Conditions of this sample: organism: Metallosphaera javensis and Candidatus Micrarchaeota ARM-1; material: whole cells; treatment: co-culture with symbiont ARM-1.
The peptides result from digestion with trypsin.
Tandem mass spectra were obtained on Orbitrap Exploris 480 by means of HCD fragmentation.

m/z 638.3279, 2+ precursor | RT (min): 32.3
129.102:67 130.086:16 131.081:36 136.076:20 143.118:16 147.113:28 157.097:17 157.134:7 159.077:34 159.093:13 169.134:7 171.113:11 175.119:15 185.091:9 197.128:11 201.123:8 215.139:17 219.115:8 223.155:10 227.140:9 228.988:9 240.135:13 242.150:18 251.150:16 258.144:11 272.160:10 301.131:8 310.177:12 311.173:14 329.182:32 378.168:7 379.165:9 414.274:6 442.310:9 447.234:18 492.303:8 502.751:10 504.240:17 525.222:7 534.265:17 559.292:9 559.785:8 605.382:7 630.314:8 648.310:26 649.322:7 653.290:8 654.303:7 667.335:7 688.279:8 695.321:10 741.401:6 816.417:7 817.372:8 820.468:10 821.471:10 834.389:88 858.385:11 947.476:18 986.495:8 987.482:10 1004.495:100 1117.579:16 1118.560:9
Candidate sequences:
  SAIGIWNSHYK 99%
Modified residues: none; Cleavages seen: 9 of 10; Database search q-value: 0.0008; Neutral mass: 1274.641 Da; Order not shown by the fragments: S1-A2
What each peak is:
- y8, 1004.495
- y6, 834.389
- y1-H2O, 129.102
- a2, 131.081
- b2, 159.077
- b4, 329.182
- y1, 147.113
- y5, 648.310
- Imm-Y, 136.076
- internal AIG, 242.150
- y7, 947.476
- y3, 447.234
- y4, 534.265
- y1-NH3, 130.086
- y9, 1117.579
- internal IG-CO, 143.118
- b4-H2O, 311.173
- Imm-W, 159.093
- y2, 310.177
- internal IG, 171.113
- y8^2, 502.751
- b3, 272.160
- y9^2, 559.292
- internal WN, 301.131
- internal WNSH, 525.222